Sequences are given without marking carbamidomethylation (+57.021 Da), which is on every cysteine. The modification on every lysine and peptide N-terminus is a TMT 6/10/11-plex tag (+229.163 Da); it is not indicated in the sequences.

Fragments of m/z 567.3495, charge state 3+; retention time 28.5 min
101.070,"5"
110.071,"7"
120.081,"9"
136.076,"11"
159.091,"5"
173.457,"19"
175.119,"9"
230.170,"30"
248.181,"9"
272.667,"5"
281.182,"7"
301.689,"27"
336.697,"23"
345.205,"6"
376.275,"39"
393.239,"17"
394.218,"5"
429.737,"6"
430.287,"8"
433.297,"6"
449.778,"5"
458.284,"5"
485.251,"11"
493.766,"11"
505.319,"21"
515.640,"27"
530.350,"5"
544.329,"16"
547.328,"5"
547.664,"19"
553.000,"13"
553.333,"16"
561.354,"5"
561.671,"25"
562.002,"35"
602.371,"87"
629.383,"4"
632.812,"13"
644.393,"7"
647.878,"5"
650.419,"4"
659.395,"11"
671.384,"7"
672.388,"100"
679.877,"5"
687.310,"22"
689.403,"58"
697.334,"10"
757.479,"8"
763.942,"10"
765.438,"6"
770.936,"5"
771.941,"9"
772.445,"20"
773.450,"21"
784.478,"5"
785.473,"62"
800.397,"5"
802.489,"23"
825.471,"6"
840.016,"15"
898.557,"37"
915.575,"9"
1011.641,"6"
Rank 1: SINQILLSPEK (prob. 0.99)
Formula: C71[13C]8H136N16[15N]2O22
Explained intensity: 59%
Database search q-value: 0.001
Source protein: Proteasome activator complex subunit 4 (PSME4, Q14997)
Protein positions: 1114-1124
Species: Homo sapiens
Precursor neutral mass: 1699.027 Da
Fragment matches: 672.388 b4+, 602.371 y3+, 785.473 b5+, 689.403 y4+, 376.275 y1+, 898.557 b6+, 562.002 precursor-NH3+++ isotope, 230.170 whole tag, 301.689 y3++, 561.671 precursor-NH3+++, 802.489 y5+, 505.319 y2+, 544.329 b3+, 915.575 y6+, 430.287 b2+, 757.479 a5+, 644.393 a4+, 345.205 y4++, 1011.641 b7+, 101.070 Imm-Q, 449.778 y6-NH3++, 784.478 y5-H2O+

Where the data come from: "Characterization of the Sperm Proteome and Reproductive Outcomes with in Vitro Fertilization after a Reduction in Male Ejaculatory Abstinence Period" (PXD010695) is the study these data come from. The sample material stems from Homo sapiens. Recorded for this sample: material: sperm from semen; clinical group: normal. The proteins had been digested by trypsin. Note that the data were acquired on Orbitrap Fusion with HCD fragmentation.